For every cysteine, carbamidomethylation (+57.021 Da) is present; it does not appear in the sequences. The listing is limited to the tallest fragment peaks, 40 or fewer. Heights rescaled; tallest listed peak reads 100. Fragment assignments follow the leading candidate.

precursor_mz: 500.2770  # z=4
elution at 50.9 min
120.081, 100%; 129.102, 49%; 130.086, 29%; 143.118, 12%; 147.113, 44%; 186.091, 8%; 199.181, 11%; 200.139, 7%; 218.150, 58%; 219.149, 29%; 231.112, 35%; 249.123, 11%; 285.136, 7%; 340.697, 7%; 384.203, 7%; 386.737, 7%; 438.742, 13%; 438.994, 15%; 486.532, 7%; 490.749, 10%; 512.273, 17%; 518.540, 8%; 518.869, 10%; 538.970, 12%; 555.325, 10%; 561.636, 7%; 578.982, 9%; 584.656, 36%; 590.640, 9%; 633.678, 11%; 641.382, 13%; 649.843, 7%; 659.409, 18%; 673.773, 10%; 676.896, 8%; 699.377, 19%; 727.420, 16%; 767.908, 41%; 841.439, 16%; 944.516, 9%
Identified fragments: 147.113 is y1+ +K, 218.150 is y2+ +A, 386.737 is y7++, 944.516 is y9+ +GD, 538.970 is y15+++, 584.656 is y16+++ +H, 438.742 is y16++++, 633.678 is y17+++ +F, 384.203 is b3+ +VFH, 129.102 is y1-H2O+, 130.086 is y1-NH3+, 200.139 is y2-H2O+, 219.149 is a2+, 285.136 is int. FH, 120.081 is F immonium, 438.994 is y16++++ M+1
Candidates, best first:
  VFHVRSVTQGDVIRADAK | 90%
Chemical formula: C87H144N28O26
Precursor error: -0.9 ppm
Matched intensity: 58%
Backbone bonds with an ion: 7 of 17
Observed mass: 1997.079 Da
Order not fixed by the main ion series: V4-Q9, G10-D11, V12-D16

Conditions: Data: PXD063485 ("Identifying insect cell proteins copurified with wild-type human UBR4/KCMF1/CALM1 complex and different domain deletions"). Source species: Trichoplusia ni. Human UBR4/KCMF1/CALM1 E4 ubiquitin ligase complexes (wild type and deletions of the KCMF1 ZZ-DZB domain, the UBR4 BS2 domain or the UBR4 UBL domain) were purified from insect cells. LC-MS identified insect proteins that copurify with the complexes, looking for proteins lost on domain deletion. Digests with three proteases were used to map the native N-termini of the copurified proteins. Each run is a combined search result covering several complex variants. Recorded for this sample: strain: High Five cells; material: purified recombinant human UBR4/KCMF1/CALM1 complex with copurified insect proteins; extract: HisTrap affinity and size-exclusion purification. The digest was prepared with trypsin. Which instrument and fragmentation? Orbitrap Exploris 480 and HCD.